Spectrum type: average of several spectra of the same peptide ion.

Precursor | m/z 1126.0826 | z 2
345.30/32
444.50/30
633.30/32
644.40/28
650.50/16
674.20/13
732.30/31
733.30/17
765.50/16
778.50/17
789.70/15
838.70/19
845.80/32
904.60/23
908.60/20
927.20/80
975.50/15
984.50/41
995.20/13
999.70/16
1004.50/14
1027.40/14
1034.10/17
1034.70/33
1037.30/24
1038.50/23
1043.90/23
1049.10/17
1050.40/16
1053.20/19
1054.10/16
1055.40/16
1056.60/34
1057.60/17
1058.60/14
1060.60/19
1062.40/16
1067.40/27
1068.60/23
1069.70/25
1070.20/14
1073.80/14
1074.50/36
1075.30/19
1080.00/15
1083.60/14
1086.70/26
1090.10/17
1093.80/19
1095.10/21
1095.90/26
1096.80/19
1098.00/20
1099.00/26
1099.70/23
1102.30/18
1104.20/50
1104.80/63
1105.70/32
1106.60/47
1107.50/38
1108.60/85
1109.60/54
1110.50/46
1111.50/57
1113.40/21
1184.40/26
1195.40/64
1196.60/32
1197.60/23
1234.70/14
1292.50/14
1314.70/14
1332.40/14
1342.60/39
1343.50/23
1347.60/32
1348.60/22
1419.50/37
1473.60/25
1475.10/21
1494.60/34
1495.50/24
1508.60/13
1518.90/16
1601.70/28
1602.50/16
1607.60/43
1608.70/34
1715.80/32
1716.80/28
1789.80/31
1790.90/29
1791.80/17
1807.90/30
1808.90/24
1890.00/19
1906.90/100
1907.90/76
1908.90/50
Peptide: IAVDHNQMFQYFITVVPTK, very strong, 99%
Elemental formula: C105H159N25O28S; Monoisotopic mass: 2250.1507 Da; Bond coverage: 16 of 18
Peak identities:
| m/z | ion |
|---|---|
| 345.30 | y3 |
| 644.40 | y6 |
| 904.60 | y8 |
| 1067.40 | y9 |
| 1195.40 | y10 |
| 1342.60 | y11 |
| 1473.60 | y12 |
| 1601.70 | y13 |
| 1715.80 | y14 |
| 927.20 | y15(2+) |
| 984.50 | y16(2+) |
| 1034.10 | y17(2+) |
| 1069.70 | y18(2+) |
| 650.50 | b6 |
| 778.50 | b7 |
| 1056.60 | b9 |
| 1184.40 | b10 |
| 1347.60 | b11 |
| 1494.60 | b12 |
| 1607.60 | b13 |
| 1807.90 | b15 |
| 1906.90 | b16 |
| 1053.20 | b18(2+) |
| 633.30 | b6-17 |
| 1789.80 | b15-18 |
| 1890.00 | b16-17 |
| 1057.60 | b9 isotope |
| 1068.60 | y9 isotope |
| 1196.60 | y10 isotope |
| 1343.50 | y11 isotope |
| 1348.60 | b11 isotope |
| 1495.50 | b12 isotope |
| 1602.50 | y13 isotope |
| 1608.70 | b13 isotope |
| 1716.80 | y14 isotope |
| 1790.90 | b15-18 isotope |
| 1808.90 | b15 isotope |
| 1907.90 | b16 isotope |

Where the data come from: The specimen is from Rattus norvegicus. Dissociation method: CID. Fragment m/z values are accurate only to about 0.5.